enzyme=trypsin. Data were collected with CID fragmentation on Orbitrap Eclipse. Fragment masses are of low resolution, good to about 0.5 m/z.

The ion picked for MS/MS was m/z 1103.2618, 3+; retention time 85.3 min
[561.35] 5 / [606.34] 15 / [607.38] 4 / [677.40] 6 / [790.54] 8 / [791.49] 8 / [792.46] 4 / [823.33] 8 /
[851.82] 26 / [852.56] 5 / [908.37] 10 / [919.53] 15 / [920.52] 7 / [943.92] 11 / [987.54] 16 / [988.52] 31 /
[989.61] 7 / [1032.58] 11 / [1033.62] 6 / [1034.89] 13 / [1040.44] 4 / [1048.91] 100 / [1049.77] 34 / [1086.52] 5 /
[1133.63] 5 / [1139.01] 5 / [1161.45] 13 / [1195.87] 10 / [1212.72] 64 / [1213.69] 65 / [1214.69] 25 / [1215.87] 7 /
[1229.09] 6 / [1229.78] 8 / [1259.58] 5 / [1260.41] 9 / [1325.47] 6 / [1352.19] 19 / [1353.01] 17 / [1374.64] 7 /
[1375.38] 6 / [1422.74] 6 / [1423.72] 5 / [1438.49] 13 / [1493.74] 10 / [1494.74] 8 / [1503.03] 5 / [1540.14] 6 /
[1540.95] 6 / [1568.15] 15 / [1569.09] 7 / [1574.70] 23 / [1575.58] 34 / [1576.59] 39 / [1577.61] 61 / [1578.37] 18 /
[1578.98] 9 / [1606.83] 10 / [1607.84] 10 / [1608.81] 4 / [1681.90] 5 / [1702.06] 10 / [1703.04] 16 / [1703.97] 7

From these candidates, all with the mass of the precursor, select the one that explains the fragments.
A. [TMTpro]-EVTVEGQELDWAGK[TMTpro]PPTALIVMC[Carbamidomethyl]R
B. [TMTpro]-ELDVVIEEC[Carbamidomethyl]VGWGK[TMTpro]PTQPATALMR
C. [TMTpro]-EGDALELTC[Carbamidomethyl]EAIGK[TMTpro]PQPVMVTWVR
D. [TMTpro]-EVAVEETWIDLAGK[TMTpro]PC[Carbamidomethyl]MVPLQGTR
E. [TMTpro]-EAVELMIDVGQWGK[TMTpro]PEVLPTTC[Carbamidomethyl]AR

Candidate C.

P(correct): 99%
Peaks accounted for: 561.35 [y4], 791.49 [y6], 987.54 [y8], 1212.72 [y10], 1702.06 [y12], 851.82 [y12 2+], 908.37 [y13 2+], 943.92 [y14 2+], 1352.19 [y21 2+], 606.34 [b3], 677.40 [b4], 790.54 [b5], 919.53 [b6], 1032.58 [b7], 1133.63 [b8], 1422.74 [b10], 1493.74 [b11], 1606.83 [b12], 1048.91 [b14 2+], 1161.45 [b16 2+], 607.38 [b3 iso1], 792.46 [y6 iso1], 920.52 [b6 iso1], 1033.62 [b7 iso1], 1423.72 [b10 iso1], 1494.74 [b11 iso1], 1607.84 [b12 iso1]